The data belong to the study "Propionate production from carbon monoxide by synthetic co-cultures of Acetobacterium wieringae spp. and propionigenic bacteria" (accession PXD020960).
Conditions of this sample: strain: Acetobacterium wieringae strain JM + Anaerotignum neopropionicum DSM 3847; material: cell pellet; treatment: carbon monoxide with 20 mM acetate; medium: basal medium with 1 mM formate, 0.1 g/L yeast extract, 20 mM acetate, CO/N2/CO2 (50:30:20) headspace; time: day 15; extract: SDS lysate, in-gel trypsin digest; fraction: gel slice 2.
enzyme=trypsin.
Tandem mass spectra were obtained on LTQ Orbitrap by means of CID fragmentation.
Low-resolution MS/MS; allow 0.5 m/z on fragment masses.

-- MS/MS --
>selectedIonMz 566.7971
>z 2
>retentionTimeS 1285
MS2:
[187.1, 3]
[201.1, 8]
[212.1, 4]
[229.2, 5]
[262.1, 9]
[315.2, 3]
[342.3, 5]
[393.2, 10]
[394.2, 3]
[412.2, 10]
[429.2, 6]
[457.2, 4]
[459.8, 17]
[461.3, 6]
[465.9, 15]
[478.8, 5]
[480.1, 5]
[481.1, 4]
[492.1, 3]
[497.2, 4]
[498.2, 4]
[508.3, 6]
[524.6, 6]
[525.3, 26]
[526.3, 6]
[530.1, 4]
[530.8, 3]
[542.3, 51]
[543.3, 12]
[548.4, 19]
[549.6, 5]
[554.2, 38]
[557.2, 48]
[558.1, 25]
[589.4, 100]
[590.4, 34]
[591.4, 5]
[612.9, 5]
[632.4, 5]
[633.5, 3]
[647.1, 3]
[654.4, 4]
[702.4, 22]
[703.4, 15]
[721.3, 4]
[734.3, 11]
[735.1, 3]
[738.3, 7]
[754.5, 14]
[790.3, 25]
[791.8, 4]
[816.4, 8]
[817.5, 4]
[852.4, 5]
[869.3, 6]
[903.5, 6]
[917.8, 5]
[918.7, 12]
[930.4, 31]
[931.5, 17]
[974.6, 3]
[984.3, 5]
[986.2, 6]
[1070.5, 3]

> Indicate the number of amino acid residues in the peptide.
Peptide length = 11 residues.

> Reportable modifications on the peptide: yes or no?
Nope.

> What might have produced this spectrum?
ASALSLENAEK
Match confidence: 99%
Other candidates: n/a

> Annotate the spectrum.
  212.1 b3-H2O
  315.2 a4
  412.2 b5-H2O
  461.3 y4
  525.3 b6-H2O
  526.3 b6-H2O iso1
  654.4 b7-H2O
  790.3 y7
  903.5 y8
  974.6 y9

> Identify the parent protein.
Cobalt-zinc-cadmium resistance protein CzcB (czcB_2, A0A136WIY0, Anaerotignum neopropionicum), residues 107 to 117.

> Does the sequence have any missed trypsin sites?
No missed cleavages.

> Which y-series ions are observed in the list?
y4, y7, y8 and y9.